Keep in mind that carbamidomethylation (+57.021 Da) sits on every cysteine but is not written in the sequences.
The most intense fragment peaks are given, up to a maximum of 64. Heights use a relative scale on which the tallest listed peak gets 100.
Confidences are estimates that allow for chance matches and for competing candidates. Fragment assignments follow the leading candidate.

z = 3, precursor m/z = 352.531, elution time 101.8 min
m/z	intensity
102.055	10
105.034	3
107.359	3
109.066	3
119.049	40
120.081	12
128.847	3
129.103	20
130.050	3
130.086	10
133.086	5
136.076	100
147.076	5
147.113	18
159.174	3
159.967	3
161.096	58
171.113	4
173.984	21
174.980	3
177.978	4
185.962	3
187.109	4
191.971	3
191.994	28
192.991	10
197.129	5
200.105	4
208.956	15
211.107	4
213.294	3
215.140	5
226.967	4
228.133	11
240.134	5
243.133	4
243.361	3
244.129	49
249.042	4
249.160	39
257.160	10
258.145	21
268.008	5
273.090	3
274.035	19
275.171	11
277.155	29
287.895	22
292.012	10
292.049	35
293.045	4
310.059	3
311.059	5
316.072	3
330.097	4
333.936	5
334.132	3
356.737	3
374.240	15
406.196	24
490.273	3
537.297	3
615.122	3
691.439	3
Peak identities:
y1+: 147.11
y2+: 275.17
y3+: 374.24
y4+: 537.30
b2+: 277.16
b3+: 406.20
y1-H2O+: 129.10
y1-NH3+: 130.09
y2-H2O+: 257.16
y2-NH3+: 258.15
a2+: 249.16
imm E: 102.06
imm Y: 136.08
Ranking:
#1 YIEIYVQK	very high, 99%
Modifications: none | Theoretical neutral mass: 1054.5699 Da | Explained intensity: 40% | Residues the ladder does not order: Y1-I2

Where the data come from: The biological source of the sample is Homo sapiens. The sample: material: colorectal tissue, microdissected cells (FFPE); clinical group: cancer. Cleavage enzyme: trypsin. Acquired with HCD fragmentation.